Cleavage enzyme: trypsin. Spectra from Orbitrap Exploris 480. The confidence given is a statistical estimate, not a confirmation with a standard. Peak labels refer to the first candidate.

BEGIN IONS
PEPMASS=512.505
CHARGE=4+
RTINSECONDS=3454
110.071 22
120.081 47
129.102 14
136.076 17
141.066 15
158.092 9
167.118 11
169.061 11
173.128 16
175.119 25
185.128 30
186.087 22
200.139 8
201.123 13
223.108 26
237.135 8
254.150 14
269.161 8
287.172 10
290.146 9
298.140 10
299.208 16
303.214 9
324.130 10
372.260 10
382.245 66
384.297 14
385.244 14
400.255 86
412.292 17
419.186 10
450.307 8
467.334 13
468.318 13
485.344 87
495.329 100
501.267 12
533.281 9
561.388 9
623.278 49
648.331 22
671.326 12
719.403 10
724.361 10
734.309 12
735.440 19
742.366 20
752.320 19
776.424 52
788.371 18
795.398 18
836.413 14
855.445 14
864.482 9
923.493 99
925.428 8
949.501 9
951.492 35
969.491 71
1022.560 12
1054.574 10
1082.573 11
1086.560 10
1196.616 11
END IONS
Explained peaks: y1 +R at 175.12; y2 +D at 290.15; y3 +E at 419.19; y5 +GF at 623.28; y6 +E at 752.32; b3 +EGH at 324.13; b6 +IPH at 671.33; b7 +A at 742.37; b8 +I at 855.45; b9 +N at 969.49; b10 +I at 1082.57; b11 +N at 1196.62; y1-NH3 at 158.09; y6-H2O at 734.31; b2-H2O at 169.06; b10-NH3^2 at 533.28; a10 at 1054.57; imm(H) at 110.07; imm(F) at 120.08
Proposed peptide: EGHIPHAININVEGFEDR
Match confidence: confident
Modified residues: none
Chemical formula: C89H135N27O29
Share of listed intensity explained: 27%
Bond coverage: 12 of 17
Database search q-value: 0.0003
Precursor neutral mass: 2045.991 Da